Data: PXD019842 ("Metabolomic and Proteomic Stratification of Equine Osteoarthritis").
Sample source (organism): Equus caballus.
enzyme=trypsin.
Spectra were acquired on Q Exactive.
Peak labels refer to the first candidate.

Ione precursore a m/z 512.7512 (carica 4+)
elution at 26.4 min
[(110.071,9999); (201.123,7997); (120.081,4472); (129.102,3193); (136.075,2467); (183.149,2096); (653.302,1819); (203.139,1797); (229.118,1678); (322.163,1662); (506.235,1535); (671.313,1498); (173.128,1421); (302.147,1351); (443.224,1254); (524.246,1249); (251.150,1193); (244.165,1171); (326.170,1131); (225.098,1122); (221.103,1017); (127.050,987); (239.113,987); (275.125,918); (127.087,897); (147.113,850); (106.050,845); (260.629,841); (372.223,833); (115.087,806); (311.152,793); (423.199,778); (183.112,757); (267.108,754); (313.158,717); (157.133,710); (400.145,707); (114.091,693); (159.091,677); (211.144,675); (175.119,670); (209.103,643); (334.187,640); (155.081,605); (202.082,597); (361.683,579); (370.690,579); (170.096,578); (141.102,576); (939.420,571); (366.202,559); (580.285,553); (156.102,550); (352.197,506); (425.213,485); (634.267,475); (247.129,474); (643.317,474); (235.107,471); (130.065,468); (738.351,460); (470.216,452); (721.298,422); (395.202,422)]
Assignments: [(106.05, "y(1)"), (443.22, "y(4)"), (580.29, "y(5)"), (738.35, "y(7)"), (939.42, "y(9)"), (470.22, "y(9)^2"), (423.20, "b(4)"), (524.25, "b(5)"), (671.31, "b(6)"), (201.12, "y(2)-H2O"), (425.21, "y(4)-H2O"), (506.24, "b(5)-H2O"), (653.30, "b(6)-H2O"), (395.20, "a(4)"), (643.32, "a(6)"), (183.15, "int PL-CO"), (202.08, "int SN"), (209.10, "int AH"), (211.14, "int PL"), (221.10, "int HT-H2O"), (225.10, "int HS"), (229.12, "int DI"), (239.11, "int HT"), (247.13, "int HH-CO"), (251.15, "int IH"), (275.13, "int HH"), (326.17, "int PLD"), (334.19, "int IHT-H2O"), (352.20, "int IHT"), (110.07, "imm(H)"), (120.08, "imm(F)")]
Interpretation: GDIHTFPLDLSNSAHHSLS (99%)
Modifications: none | Chemical formula: C89H134N26O30 | Calculated monoisotopic mass: 2046.9759 Da | Precursor mass error: -0.1 ppm | Explained intensity: 61% | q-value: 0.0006 | Protein: Immunoglobulin heavy constant mu (IGHM, H9GZQ9) | Species: Equus caballus | Neutral mass: 2046.976 Da | Specificity: one end was not made by the enzyme | Order taken from the database: G1-H4, P7-L10, S11-N12, S13-A14, H16-L18